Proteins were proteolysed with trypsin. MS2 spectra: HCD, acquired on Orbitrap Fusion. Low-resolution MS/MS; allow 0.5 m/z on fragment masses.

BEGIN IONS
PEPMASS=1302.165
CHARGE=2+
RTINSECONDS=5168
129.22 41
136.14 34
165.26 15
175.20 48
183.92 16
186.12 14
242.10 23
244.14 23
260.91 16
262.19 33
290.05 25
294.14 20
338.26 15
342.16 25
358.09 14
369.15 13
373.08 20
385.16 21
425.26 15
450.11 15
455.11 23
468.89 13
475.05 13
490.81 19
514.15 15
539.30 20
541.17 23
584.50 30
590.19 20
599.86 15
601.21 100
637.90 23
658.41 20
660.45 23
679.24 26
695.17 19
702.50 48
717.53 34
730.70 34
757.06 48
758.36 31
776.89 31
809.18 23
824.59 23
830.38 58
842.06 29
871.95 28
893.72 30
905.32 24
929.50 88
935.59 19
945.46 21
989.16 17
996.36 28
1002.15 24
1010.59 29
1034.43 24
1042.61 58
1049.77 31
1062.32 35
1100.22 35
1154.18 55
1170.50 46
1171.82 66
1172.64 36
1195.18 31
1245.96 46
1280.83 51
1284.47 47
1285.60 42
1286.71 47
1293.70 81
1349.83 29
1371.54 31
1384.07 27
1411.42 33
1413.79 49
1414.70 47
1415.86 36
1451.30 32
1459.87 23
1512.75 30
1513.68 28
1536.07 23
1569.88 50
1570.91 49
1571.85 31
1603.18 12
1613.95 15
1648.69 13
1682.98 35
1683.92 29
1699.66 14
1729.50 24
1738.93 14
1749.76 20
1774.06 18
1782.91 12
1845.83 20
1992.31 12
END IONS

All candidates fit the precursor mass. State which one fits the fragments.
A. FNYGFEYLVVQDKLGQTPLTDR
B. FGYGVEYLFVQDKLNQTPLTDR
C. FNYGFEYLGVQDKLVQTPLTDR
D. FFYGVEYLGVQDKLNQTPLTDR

Chosen: C (FNYGFEYLGVQDKLVQTPLTDR). Match counts for b and y ions: 17 for A, 9 for B, 23 for C and 7 for D.

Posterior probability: 99%
Fragment matches: 601.21 = y5 | 929.50 = y8 | 1171.82 = y20(2+) | 1042.61 = y9 | 830.38 = y7 | 1569.88 = y14 | 1413.79 = y12 | 1570.91 = y14 isotope | 757.06 = y13(2+) | 702.50 = y6 | 175.20 = y1 | 1414.70 = y12 isotope | 1170.50 = y10 | 1682.98 = y15 | 136.14 = immonium Y | 262.19 = b2 | 758.36 = b6 | 1512.75 = y13 | 1683.92 = y15 isotope | 842.06 = y15(2+) | 1513.68 = y13 isotope | 290.05 = y2 | 1002.15 = b17(2+) | 1034.43 = b8 | 244.14 = b2-H2O | 1845.83 = y16 | 1774.06 = b15 | 425.26 = b3